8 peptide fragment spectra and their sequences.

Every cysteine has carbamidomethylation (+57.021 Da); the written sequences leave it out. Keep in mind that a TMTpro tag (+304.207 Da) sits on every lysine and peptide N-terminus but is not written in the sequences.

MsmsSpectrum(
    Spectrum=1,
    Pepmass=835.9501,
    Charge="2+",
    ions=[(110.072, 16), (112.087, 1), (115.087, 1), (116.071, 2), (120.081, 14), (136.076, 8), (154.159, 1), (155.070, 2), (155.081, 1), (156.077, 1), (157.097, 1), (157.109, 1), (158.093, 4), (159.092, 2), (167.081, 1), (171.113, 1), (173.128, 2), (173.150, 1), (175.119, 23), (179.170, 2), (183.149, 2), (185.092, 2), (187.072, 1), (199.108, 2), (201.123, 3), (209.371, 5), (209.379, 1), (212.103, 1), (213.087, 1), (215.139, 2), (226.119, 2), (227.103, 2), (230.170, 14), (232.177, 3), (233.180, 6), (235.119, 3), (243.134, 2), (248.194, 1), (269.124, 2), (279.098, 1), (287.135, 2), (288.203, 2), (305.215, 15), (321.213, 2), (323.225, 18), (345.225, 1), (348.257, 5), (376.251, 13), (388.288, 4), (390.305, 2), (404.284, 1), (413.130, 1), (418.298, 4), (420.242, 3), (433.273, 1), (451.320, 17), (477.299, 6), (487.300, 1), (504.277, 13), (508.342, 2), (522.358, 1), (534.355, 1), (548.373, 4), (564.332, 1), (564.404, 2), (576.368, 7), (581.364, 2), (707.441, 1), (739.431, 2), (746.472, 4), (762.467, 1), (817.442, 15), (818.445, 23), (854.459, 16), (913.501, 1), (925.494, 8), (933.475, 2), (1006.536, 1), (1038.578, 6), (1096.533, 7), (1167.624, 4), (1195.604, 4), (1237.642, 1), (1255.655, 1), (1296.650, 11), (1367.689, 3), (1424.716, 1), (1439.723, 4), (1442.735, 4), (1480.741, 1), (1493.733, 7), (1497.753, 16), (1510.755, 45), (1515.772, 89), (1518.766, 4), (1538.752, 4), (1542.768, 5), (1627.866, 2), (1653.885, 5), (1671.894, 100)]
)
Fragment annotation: 175.119 -> y1, 504.277 -> y4, 817.442 -> y7, 376.251 -> b1, 477.299 -> b2, 576.368 -> b3, 739.431 -> b4, 854.459 -> b5, 925.494 -> b6, 1038.578 -> b7, 1167.624 -> b8, 157.109 -> y1-H2O, 158.093 -> y1-NH3, 287.135 -> y2-NH3, 348.257 -> a1, 548.373 -> a3, 112.087 -> imm(R-NH3), 136.076 -> imm(Y), 305.215 -> whole tag
Peptide call: ATVYDALESLER (0.99)
Error: +0.5 ppm
Intensity explained: 23%
Bond coverage: 9 of 11
Order taken from the database: S9-E11

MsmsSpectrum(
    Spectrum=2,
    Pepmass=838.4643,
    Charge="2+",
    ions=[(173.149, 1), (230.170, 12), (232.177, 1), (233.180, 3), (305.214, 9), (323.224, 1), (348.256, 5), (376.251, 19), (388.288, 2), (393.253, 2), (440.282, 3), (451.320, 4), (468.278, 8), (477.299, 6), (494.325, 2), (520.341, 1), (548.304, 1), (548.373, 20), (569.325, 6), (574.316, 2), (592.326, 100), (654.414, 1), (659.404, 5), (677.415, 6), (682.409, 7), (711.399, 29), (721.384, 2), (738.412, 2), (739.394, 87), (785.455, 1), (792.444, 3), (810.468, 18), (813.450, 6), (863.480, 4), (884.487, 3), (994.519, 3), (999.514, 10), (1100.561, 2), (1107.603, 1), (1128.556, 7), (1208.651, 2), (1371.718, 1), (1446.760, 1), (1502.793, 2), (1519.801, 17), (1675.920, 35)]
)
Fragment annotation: 451.320 -> y1, 548.373 -> y2, 677.415 -> y3, 792.444 -> y4, 863.480 -> y5, 994.519 -> y6, 1107.603 -> y7, 1208.651 -> y8, 468.278 -> b1, 569.325 -> b2, 682.409 -> b3, 813.450 -> b4, 884.487 -> b5, 999.514 -> b6, 1128.556 -> b7, 659.404 -> y3-H2O, 440.282 -> a1, 654.414 -> a3, 785.455 -> a4, 1100.561 -> a7, 1675.920 -> precursor, 305.214 -> whole tag
Peptide call: YTLMADEPK (0.99)
Error: -0.4 ppm
Intensity explained: 32%
Bond coverage: 8 of 8
Order taken from the database: none

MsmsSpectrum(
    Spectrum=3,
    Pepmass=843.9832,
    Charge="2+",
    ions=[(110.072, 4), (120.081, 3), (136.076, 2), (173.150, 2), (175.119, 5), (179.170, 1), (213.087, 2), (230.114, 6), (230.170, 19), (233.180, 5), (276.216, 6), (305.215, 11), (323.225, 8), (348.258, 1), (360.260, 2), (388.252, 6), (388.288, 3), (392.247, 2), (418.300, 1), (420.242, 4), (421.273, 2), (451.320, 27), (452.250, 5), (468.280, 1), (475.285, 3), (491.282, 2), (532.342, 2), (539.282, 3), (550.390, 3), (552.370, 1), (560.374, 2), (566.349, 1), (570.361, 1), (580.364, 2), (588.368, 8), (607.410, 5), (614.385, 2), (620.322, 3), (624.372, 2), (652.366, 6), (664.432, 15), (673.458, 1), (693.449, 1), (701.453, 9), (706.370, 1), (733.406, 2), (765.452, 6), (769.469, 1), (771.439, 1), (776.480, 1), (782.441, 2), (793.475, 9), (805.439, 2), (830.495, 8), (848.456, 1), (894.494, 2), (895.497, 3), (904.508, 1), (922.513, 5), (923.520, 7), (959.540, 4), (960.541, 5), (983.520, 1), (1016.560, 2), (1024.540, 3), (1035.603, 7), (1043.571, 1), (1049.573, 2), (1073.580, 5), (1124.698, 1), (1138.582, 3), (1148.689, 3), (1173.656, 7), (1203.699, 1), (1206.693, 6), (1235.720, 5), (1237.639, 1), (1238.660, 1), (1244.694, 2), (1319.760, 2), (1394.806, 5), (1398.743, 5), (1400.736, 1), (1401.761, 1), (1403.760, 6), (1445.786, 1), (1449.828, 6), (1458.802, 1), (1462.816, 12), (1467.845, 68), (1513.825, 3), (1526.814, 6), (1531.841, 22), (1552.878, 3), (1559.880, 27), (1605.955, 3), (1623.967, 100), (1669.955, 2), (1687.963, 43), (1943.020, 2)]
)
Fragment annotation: 451.320 -> y1, 550.390 -> y2, 607.410 -> y3, 664.432 -> y4, 793.475 -> y5, 922.513 -> y6, 1035.603 -> y7, 1148.689 -> y8, 1235.720 -> y9, 452.250 -> b1, 539.282 -> b2, 652.366 -> b3, 765.452 -> b4, 894.494 -> b5, 904.508 -> y6-H2O, 475.285 -> b2-CH4SO, 588.368 -> b3-CH4SO, 701.453 -> b4-CH4SO, 830.495 -> b5-CH4SO, 959.540 -> b6-CH4SO, 1016.560 -> b7-CH4SO, 1073.580 -> b8-CH4SO, 624.372 -> a3, 305.215 -> whole tag
Peptide call: M[Oxidation]SLIEEGGVK (0.99)
Error: -0.0 ppm
Intensity explained: 24%
Bond coverage: 9 of 9
Order taken from the database: none

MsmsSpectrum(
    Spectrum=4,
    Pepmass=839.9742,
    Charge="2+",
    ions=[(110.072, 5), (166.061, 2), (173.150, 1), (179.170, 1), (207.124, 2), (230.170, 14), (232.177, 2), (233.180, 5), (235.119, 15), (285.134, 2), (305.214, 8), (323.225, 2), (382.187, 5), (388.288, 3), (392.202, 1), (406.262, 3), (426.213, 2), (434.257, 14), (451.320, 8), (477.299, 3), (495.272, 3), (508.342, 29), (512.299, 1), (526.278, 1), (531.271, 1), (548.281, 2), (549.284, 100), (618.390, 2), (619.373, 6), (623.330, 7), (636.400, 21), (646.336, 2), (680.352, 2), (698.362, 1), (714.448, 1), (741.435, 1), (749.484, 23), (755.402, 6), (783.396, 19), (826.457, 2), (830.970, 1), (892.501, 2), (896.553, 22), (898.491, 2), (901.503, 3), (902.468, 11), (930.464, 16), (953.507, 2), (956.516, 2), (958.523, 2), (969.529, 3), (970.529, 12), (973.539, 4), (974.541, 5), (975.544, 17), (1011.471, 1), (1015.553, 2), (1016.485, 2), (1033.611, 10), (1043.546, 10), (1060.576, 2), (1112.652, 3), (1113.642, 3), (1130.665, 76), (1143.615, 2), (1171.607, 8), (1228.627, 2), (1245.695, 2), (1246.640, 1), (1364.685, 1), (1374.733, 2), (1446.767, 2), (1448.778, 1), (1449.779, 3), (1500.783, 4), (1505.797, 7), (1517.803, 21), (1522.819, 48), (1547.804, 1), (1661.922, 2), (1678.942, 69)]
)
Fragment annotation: 451.320 -> y1, 508.342 -> y2, 636.400 -> y3, 749.484 -> y4, 896.553 -> y5, 1033.611 -> y6, 1130.665 -> y7, 1245.695 -> y8, 434.257 -> b1, 549.284 -> b2, 646.336 -> b3, 783.396 -> b4, 392.202 -> b4++, 930.464 -> b5, 1043.546 -> b6, 1171.607 -> b7, 1228.627 -> b8, 618.390 -> y3-H2O, 619.373 -> y3-NH3, 1113.642 -> y7-NH3, 531.271 -> b2-H2O, 406.262 -> a1, 755.402 -> a4, 902.468 -> a5, 1015.553 -> a6, 1143.615 -> a7, 830.970 -> precursor-H2O++, 1678.942 -> precursor, 207.124 -> int PH-CO, 235.119 -> int PH, 285.134 -> int HF, 382.187 -> int PHF, 495.272 -> int PHFL, 526.278 -> int HFLQ, 623.330 -> int PHFLQ, 680.352 -> int PHFLQG, 110.072 -> imm(H), 305.214 -> whole tag
Peptide call: EDPHFLQGK (0.99)
Error: +0.2 ppm
Intensity explained: 72%
Bond coverage: 8 of 8
Order taken from the database: none

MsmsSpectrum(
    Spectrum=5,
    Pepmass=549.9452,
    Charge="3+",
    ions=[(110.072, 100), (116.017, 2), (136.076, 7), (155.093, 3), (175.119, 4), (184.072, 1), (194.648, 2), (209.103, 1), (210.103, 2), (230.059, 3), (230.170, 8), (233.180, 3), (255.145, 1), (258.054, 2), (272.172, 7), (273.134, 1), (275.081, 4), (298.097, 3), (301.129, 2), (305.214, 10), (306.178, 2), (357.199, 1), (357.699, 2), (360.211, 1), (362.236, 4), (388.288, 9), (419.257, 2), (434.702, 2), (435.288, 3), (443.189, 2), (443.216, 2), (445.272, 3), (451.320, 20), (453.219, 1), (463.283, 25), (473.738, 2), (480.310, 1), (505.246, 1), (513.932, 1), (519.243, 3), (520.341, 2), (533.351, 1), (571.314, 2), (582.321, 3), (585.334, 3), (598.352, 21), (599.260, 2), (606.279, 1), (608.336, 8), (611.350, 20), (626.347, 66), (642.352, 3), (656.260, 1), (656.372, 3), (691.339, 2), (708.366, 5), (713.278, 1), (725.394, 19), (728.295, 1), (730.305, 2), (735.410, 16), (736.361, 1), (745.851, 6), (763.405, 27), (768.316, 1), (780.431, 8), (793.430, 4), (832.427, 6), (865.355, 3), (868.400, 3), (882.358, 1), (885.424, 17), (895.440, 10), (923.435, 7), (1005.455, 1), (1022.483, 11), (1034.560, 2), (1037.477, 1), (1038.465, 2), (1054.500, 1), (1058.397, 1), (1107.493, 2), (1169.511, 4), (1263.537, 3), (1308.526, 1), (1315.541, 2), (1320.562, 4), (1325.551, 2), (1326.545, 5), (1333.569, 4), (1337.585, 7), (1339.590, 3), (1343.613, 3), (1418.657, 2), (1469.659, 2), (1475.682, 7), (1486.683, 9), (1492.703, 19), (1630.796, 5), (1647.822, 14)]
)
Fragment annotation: 451.320 -> y1, 611.350 -> y2, 306.178 -> y2++, 725.394 -> y3, 885.424 -> y4, 443.216 -> y4++, 1022.483 -> y5, 362.236 -> b1, 463.283 -> b2, 626.347 -> b3, 763.405 -> b4, 923.435 -> b5, 1037.477 -> b6, 519.243 -> b6++, 599.260 -> b7++, 708.366 -> y3-NH3, 868.400 -> y4-NH3, 434.702 -> y4-NH3++, 1005.455 -> y5-NH3, 445.272 -> b2-H2O, 608.336 -> b3-H2O, 453.219 -> b5-H2O++, 435.288 -> a2, 598.352 -> a3, 735.410 -> a4, 895.440 -> a5, 1647.822 -> precursor, 273.134 -> int YH-CO, 275.081 -> int CN, 298.097 -> int HC, 301.129 -> int YH, 110.072 -> imm(H), 136.076 -> imm(Y), 305.214 -> whole tag
Peptide call: GTYHCNCK (0.99)
Error: -1.0 ppm
Intensity explained: 68%
Bond coverage: 7 of 7
Order taken from the database: none

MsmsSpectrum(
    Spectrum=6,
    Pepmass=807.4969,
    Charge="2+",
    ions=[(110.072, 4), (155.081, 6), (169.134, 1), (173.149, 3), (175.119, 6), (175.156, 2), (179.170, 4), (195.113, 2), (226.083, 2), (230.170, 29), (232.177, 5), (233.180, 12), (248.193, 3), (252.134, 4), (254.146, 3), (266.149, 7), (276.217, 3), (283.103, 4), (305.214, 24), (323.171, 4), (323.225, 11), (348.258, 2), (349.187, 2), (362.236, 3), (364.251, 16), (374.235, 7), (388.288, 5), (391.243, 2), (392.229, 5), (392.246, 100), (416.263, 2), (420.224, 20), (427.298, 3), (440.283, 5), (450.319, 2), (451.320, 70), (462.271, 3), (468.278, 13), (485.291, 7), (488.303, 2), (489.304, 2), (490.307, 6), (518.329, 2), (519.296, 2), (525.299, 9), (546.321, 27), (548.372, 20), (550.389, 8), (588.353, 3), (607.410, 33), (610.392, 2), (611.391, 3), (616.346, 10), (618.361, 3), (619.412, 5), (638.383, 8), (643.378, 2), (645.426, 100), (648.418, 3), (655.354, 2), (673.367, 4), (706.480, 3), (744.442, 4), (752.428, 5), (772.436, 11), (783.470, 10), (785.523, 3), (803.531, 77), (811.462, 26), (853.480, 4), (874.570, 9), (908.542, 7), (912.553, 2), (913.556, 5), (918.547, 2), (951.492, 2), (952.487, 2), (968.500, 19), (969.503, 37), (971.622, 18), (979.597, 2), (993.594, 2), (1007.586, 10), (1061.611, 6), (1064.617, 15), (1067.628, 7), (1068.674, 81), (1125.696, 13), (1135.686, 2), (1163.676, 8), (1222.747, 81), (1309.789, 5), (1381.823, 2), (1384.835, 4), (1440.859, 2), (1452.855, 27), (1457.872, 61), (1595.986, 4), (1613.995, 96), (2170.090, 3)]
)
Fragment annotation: 451.320 -> y1, 550.389 -> y2, 607.410 -> y3, 706.480 -> y4, 803.531 -> y5, 874.570 -> y6, 971.622 -> y7, 1068.674 -> y8, 1125.696 -> y9, 1222.747 -> y10, 392.246 -> b1, 489.304 -> b2, 546.321 -> b3, 643.378 -> b4, 811.462 -> b6, 1007.586 -> b8, 1163.676 -> b10, 364.251 -> a1, 518.329 -> a3, 783.470 -> a6, 1135.686 -> a10, 1613.995 -> precursor, 155.081 -> int PG, 195.113 -> int PP, 252.134 -> int PGP, 266.149 -> int PPA, 323.171 -> int GPPA, 349.187 -> int PGPP, 420.224 -> int PGPPA, 462.271 -> int PPAPV, 519.296 -> int PPAPVG, 305.214 -> whole tag
Peptide call: SPGPPAPVGVK (0.99)
Error: -0.3 ppm
Intensity explained: 58%
Bond coverage: 10 of 10
Order taken from the database: none

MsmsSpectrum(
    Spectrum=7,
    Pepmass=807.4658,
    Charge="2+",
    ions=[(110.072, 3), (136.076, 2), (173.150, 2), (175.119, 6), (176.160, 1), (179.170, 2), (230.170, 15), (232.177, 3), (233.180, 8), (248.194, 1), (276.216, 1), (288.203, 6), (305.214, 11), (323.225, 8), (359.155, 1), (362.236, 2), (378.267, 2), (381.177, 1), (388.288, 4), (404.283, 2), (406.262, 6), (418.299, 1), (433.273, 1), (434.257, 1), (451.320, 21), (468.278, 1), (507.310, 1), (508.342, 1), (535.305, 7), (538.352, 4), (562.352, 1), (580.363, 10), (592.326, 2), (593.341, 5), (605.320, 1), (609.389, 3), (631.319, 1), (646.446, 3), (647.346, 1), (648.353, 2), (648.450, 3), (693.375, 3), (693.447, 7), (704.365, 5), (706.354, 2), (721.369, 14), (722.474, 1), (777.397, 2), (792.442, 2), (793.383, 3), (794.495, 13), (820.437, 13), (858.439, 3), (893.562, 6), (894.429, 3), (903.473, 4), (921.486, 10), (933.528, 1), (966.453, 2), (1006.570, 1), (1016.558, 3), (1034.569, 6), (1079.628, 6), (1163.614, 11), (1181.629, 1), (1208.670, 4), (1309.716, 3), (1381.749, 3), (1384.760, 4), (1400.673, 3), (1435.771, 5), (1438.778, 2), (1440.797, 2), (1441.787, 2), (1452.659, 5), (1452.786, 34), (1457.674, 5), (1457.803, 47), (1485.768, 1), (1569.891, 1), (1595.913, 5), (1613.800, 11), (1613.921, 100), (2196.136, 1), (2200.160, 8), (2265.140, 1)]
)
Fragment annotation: 451.320 -> y1, 580.363 -> y2, 693.447 -> y3, 794.495 -> y4, 893.562 -> y5, 1079.628 -> y7, 1208.670 -> y8, 406.262 -> b1, 535.305 -> b2, 592.326 -> b3, 721.369 -> b4, 820.437 -> b5, 921.486 -> b6, 1034.569 -> b7, 1163.614 -> b8, 562.352 -> y2-H2O, 903.473 -> b6-H2O, 1016.558 -> b7-H2O, 378.267 -> a1, 507.310 -> a2, 693.375 -> a4, 792.442 -> a5, 1006.570 -> a7, 1613.921 -> precursor, 305.214 -> whole tag
Peptide call: TEGEVTLEK (0.99)
Error: +0.1 ppm
Intensity explained: 50%
Bond coverage: 8 of 8
Order taken from the database: none

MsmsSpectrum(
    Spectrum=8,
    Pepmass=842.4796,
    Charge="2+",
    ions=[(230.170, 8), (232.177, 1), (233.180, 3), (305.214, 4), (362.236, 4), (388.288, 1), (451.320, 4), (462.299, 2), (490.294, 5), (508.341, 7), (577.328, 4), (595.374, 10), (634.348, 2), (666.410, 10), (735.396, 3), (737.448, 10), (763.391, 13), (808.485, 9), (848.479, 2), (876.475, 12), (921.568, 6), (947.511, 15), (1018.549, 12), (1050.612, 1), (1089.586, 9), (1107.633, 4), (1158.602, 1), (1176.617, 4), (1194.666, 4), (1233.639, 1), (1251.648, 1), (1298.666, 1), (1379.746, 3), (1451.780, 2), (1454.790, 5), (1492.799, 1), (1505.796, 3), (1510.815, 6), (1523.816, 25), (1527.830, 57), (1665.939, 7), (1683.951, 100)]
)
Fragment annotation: 451.320 -> y1, 508.341 -> y2, 595.374 -> y3, 666.410 -> y4, 737.448 -> y5, 808.485 -> y6, 921.568 -> y7, 1050.612 -> y8, 1107.633 -> y9, 1194.666 -> y10, 362.236 -> b1, 490.294 -> b2, 577.328 -> b3, 634.348 -> b4, 763.391 -> b5, 876.475 -> b6, 947.511 -> b7, 1018.549 -> b8, 1089.586 -> b9, 1176.617 -> b10, 1233.639 -> b11, 1158.602 -> b10-H2O, 462.299 -> a2, 735.396 -> a5, 848.479 -> a6, 1683.951 -> precursor, 305.214 -> whole tag
Peptide call: GQSGELAAASGK (0.99)
Error: -0.1 ppm
Intensity explained: 67%
Bond coverage: 11 of 11
Order taken from the database: none

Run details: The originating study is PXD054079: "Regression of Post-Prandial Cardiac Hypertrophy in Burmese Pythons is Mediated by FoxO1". The biological material was derived from Python bivittatus. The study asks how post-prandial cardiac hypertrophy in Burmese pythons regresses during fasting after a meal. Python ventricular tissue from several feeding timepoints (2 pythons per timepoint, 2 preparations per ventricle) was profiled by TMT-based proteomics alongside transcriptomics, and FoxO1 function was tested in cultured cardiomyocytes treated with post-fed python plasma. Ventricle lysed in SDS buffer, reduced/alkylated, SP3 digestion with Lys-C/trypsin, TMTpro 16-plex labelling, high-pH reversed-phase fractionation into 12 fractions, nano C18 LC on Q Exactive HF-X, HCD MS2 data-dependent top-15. The protein sample was treated with trypsin for digestion. Note that the instrument was Q Exactive HF-X. Peaks come from MaxQuant's processed lists, in which most multiply charged fragments are given as 1+.